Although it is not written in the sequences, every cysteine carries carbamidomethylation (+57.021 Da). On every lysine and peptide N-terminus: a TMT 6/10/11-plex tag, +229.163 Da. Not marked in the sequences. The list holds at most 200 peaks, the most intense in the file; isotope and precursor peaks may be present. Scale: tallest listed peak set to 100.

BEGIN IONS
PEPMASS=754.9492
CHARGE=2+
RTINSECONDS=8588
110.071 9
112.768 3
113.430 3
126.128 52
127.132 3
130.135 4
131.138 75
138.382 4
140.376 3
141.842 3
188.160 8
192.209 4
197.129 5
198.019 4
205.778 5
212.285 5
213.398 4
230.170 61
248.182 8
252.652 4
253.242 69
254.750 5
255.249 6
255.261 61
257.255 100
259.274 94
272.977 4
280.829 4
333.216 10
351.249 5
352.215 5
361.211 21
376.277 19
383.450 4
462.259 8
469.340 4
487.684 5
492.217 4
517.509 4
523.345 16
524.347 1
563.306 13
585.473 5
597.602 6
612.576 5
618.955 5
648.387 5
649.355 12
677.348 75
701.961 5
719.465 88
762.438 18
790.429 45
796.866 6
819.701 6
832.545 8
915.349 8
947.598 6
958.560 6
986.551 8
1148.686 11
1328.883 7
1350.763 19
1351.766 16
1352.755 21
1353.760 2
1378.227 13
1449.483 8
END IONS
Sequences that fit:
  MTTNLPVFK, 0.99
Modifications: only the fixed ones | Calculated mass: 1507.8838 Da | Species: Mytilus galloprovincialis
Peak identities: y1 376.28 | y2 523.35 | y4 719.47 | y5 832.55 | y8 1148.69 | b1 361.21 | b2 462.26 | b3 563.31 | b4 677.35 | b5 790.43 | b7 986.55 | a1 333.22 | a4 649.36 | a5 762.44 | a7 958.56 | intact tag 230.17 | reporter 126.13 | reporter 127.13 | reporter 130.14 | reporter 131.14 | y2 iso1 524.35

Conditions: Biological source: Mytilus galloprovincialis. Sample details: run type: fraction series; material: gills; mixed conditions: control, solvent control (acetone) and TDCPP 10 µg/L at 7 and 28 days; extract: high pH reversed-phase peptide fraction; fraction: fraction 8. Digestion of the proteins employed trypsin. Instrument: LTQ Orbitrap Elite.